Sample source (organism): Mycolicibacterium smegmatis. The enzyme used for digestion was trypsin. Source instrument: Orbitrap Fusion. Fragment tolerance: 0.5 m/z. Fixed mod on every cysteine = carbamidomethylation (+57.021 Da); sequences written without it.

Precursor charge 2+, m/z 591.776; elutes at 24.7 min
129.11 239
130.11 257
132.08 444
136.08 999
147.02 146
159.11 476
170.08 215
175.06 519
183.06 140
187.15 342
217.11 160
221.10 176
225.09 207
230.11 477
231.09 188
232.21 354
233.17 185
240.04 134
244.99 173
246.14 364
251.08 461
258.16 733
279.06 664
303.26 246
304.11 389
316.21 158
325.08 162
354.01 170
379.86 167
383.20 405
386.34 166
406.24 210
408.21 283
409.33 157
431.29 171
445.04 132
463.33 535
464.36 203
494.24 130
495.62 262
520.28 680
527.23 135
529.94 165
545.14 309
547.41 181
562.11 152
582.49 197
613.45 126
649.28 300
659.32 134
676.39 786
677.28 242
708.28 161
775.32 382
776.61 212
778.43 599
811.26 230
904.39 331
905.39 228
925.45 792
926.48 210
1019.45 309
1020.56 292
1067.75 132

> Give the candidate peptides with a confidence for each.
AWFEEHHAR (very high)

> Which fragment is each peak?
159.11	imm W
175.06	y1
230.11	a2
240.04	b2-H2O
246.14	y2
258.16	b2
325.08	y5++
383.20	y3
463.33	y7++
520.28	y4
649.28	y5
778.43	y6
925.45	y7
926.48	y7 13C

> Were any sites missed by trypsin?
It has none.

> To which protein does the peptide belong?
Cis-3-chloroacrylic acid dehalogenase, putative (MSMEG_3359, A0QXM8), residues 134 to 142; it is shared, with other genes numbering 1.

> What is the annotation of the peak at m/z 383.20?
m/z 383.20 = y3; the last 3 residues (HAR), charge 1+.

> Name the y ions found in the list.
y1, y2, y3, y4, y5, y6 and y7.